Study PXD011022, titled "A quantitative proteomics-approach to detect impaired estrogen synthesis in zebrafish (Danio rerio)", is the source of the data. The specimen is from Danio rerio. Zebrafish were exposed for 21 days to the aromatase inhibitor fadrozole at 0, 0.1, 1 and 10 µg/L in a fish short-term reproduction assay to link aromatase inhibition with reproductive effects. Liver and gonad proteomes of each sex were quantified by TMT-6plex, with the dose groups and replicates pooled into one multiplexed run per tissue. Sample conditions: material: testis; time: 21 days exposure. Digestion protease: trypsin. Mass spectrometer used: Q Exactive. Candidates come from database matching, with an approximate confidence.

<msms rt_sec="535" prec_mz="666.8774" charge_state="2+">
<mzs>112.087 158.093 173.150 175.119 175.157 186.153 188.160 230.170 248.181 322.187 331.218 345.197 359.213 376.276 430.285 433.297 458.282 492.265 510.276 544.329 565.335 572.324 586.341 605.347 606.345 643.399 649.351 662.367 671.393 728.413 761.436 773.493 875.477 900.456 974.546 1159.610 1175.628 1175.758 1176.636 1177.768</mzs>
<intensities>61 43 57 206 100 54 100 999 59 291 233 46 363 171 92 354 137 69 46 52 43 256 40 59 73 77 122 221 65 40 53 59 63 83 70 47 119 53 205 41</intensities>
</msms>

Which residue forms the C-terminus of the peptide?
K = lysine.

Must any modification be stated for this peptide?
Modified: yes (a TMT 6/10/11-plex tag on the N-terminus and a TMT 6/10/11-plex tag on K9).

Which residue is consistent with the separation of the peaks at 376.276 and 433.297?
Measured gap 57.021 versus residue mass 57.021: a match to glycine (G).

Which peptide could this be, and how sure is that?
[TMT6plex]-EVNVGGDGK[TMT6plex] - confident

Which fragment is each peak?
230.170 = intact tag, 359.213 = b1, 433.297 = y2, 572.324 = b3, 331.218 = a1, 662.367 = y5, 376.276 = y1, 458.282 = b2, 430.285 = a2, 900.456 = b7, 643.399 = a4, 974.546 = y8, 671.393 = b4, 875.477 = y7, 605.347 = y4, 761.436 = y6, 544.329 = a3, 728.413 = b5